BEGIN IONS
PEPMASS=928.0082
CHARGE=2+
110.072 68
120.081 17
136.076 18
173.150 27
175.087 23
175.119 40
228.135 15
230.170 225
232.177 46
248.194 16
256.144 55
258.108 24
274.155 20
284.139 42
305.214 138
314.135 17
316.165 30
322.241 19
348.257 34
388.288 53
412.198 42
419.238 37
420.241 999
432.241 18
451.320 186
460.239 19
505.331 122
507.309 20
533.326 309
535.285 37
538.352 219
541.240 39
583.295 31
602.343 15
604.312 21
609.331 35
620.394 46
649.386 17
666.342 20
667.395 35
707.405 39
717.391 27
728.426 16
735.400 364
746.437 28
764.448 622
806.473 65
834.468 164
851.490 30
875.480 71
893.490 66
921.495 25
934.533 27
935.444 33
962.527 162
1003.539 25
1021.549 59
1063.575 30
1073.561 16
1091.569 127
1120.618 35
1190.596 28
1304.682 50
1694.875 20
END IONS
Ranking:
1. (+304.21)-DIW(+15.99)VQEPESK(+304.21) [very likely, 90%]
Formula: C71[13C]14H133N15[15N]4O26 | Precursor mass error: -0.1 ppm | Backbone bonds with an ion: 9 of 9 | Species: Homo sapiens | Order taken from the database: none
Identified fragments:
ion	m/z
internal VQ	228.135
internal QE	258.108
intact tag	305.214
internal PES	314.135
internal IW(+15.99)	316.165
b1	420.241
y1	451.320
a2	505.331
b2	533.326
y2	538.352
y3-H2O	649.386
y3	667.395
a3	707.405
b3-H2O	717.391
b3	735.400
y4-H2O	746.437
y4	764.448
a4	806.473
b4	834.468
y5-H2O	875.480
y5	893.490
a5	934.533
b5	962.527
y6-H2O	1003.539
y6	1021.549
a6	1063.575
b6-H2O	1073.561
b6	1091.569
y7	1120.618
y8-H2O	1304.682

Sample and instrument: Sample from Homo sapiens. Experimental condition: strain: HepaRG. Digestion of the proteins employed trypsin.